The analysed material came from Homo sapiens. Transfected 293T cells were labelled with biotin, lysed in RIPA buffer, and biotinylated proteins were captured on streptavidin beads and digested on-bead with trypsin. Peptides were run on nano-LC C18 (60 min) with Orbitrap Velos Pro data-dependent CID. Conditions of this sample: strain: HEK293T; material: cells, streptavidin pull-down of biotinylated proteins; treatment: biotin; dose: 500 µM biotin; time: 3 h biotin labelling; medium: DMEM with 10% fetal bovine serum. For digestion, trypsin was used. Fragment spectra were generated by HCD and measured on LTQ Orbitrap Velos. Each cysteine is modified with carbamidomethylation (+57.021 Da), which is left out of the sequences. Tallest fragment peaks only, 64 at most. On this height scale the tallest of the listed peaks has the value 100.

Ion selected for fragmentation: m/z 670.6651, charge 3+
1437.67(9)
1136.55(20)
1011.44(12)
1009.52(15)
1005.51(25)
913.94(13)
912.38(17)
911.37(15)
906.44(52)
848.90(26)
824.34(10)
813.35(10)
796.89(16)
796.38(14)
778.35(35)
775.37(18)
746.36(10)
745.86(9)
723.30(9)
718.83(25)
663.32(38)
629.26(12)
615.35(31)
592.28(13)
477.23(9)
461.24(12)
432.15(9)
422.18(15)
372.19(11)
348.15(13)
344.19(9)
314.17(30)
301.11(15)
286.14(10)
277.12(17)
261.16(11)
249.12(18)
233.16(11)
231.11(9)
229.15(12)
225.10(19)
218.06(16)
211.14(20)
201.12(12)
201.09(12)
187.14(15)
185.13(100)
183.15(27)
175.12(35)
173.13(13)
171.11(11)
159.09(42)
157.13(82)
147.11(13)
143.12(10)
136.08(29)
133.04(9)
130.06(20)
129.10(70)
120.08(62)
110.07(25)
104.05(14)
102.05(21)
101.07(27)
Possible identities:
1) LAEFLGDQMVKDAGLSCR | near certain
Modified residues: only the fixed ones
Elemental formula: C85H140N24O28S2
Precursor mass error: +1.2 ppm
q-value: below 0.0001
From protein: DNA polymerase epsilon catalytic subunit A (POLE, Q07864)
Order not fixed by the main ion series: L1-A2, G6-Q8, G14-L15, S16-C17
Assignments:
mz,ion
175.12,y1 +R
422.18,y3 +SC
592.28,y5 +GL
663.32,y6 +A
778.35,y7 +D
906.44,y8 +K
1005.51,y9 +V
1136.55,y10 +M
718.83,y13 2+ +GDQ
775.37,y14 2+ +L
848.90,y15 2+ +F
185.13,b2 +LA
314.17,b3 +E
461.24,b4 +F
157.13,a2
143.12,int LG-CO
171.11,int LG
173.13,int LS-CO
201.09,int AE
201.12,int LS
233.16,int FL-CO
249.12,int EF-CO
261.16,int FL
277.12,int EF
286.14,int LGD
301.11,int GDQ
348.15,int AEF
372.19,int KDAG
432.15,int GDQM
101.07,immonium Q
102.05,immonium E
104.05,immonium M
120.08,immonium F
133.04,immonium C(cam)